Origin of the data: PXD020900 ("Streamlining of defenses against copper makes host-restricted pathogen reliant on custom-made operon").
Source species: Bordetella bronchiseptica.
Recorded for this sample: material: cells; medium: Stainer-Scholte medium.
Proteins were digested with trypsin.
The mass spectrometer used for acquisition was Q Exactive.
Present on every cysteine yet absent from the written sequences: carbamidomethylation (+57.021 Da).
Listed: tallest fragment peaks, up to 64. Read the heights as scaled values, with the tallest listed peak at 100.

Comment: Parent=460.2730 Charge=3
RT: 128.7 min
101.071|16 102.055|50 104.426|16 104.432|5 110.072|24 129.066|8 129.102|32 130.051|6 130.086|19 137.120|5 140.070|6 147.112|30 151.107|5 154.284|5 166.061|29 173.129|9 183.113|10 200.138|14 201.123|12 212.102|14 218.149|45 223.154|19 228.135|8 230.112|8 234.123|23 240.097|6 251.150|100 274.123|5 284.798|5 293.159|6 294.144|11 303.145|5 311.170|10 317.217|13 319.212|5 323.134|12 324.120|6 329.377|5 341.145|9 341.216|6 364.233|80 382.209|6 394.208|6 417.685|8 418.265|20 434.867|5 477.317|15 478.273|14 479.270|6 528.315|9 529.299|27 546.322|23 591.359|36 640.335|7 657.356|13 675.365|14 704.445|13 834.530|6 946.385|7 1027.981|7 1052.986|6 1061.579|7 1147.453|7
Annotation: {"b2+": 251.150, "b3+": 364.233, "Imm-E": 102.055, "y2+": 218.149, "b5+": 591.359, "y1-H2O+": 129.102, "y1+": 147.112, "y5-NH3+": 529.299, "Imm-H": 110.072, "y5+": 546.322, "y4+": 418.265, "y1-NH3+": 130.086, "a2+": 223.154, "Imm-Q": 101.071, "b4+": 477.317, "y2-H2O+": 200.138, "y6+": 675.365, "int QT-H2O": 212.102, "int HIIN": 478.273, "y6-H2O+": 657.356, "b6+": 704.445, "y3+": 317.217, "y2-NH3+": 201.123, "y5-H2O+": 528.315, "int QT": 230.112, "int IN": 228.135, "int IIN": 341.216}
Ranking:
1) IHIINLEQTVAK 99%
Formula: C62H107N17O18
Theoretical neutral mass: 1377.7980 Da
Protein: Small ribosomal subunit protein uS2 (rpsB, Q7WJ94)
Protein positions: 36-47
Organism: Bordetella bronchiseptica
Precursor neutral mass: 1377.797 Da
Residues the ladder does not order: I1-H2